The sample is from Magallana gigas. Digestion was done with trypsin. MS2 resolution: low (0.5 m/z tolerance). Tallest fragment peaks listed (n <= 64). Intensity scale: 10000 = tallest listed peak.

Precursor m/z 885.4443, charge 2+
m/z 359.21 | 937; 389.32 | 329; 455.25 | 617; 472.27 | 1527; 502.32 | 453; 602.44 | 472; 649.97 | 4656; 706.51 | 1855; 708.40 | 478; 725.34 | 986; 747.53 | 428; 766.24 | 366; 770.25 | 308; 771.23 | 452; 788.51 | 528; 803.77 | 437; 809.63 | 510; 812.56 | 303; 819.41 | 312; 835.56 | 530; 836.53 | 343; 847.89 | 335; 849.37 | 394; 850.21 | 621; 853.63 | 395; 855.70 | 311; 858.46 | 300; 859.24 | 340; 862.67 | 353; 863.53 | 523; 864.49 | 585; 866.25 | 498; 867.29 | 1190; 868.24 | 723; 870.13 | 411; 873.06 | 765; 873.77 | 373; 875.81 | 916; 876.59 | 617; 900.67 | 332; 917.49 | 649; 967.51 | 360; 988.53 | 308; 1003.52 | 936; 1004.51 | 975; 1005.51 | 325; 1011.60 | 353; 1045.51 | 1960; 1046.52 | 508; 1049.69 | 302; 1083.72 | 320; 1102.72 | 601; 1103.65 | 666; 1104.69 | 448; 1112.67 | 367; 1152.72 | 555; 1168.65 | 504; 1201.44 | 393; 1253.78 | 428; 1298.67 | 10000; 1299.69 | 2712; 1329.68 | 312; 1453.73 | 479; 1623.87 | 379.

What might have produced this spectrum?
1) DNELPGVQEWWVGLK [99%]

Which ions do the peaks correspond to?
b3+ 359.21, b4-NH3+ 455.25, b4+ 472.27, y5+ 602.44, y11++ 649.97, y12++ 706.51, b7-NH3+ 708.40, b7+ 725.34, y6+ 788.51, y7+ 917.49, y8+ 1045.51, y8+ 13C 1046.52, b10+ 1168.65, y11+ 1298.67, y11+ 13C 1299.69, b12+ 1453.73, b14+ 1623.87

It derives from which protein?
Macrophage mannose receptor 1 (A0A8W8K803), residues 85 to 99.

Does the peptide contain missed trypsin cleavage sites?
None.

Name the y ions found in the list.
y5, y6, y7, y8, y11 and y12.